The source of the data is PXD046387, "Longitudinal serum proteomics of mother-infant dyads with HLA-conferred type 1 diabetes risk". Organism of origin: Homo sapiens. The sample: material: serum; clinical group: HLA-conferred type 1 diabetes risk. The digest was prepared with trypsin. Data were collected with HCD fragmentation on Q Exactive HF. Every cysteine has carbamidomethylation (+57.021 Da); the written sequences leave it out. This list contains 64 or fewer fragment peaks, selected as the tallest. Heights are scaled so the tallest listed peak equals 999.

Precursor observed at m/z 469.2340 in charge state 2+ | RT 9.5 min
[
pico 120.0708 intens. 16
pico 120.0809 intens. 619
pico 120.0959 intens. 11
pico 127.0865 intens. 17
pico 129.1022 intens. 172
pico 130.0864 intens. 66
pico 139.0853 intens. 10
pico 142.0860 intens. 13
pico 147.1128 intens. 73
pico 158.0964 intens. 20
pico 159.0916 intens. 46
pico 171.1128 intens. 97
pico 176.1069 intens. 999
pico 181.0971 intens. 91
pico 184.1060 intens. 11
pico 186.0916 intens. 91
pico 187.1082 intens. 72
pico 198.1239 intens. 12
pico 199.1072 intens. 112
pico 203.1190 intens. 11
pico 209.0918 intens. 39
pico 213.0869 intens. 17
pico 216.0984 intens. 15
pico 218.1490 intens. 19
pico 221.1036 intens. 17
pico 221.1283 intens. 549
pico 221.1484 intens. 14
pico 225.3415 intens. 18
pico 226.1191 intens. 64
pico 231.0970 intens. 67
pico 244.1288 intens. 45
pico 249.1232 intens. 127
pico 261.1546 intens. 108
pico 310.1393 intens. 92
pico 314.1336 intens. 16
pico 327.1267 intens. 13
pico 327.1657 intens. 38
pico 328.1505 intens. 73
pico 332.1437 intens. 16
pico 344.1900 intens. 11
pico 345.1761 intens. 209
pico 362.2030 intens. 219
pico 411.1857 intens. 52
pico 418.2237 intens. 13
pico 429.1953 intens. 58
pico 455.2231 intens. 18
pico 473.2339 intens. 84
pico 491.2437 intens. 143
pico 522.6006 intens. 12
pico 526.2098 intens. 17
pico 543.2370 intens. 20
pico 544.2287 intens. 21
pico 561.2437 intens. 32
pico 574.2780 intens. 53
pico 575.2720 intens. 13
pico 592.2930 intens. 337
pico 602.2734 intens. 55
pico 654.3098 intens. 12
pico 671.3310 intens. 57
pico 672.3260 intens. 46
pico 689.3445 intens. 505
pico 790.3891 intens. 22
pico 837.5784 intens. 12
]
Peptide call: FTPTETNK [secure]
Calculated mass: 936.4553 Da | Precursor error: -1.9 ppm | Matched intensity: 70% | Bonds covered: 7 of 7 | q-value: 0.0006 | Protein: Complement component C9 (C9, P02748) | Species: Homo sapiens | Precursor neutral mass: 936.453 Da | Stretches of unproven order: none
Identified fragments: imm F 120.0809, a2 221.1283, y6 689.3445, y5 592.2930, y3 362.2030, y6^2+ 345.1761, y1-H2O 129.1022, y4 491.2437, b2 249.1232, internal TP 199.1072, y2 261.1546, internal TP-CO 171.1128, internal PTE-H2O 310.1393, internal TP-H2O 181.0971, y4-H2O 473.2339, internal PTE 328.1505, y1 147.1128, internal TE 231.0970, y1-NH3 130.0864, internal TPTE 429.1953, y6-H2O 671.3310, y5-H2O 574.2780, y6-NH3 672.3260, y2-NH3 244.1288, y7 790.3891, internal PTETN 543.2370, internal TE-H2O 213.0869, internal TET 332.1437, internal TET-H2O 314.1336, internal TN 216.0984, y5-NH3 575.2720, y3-H2O 344.1900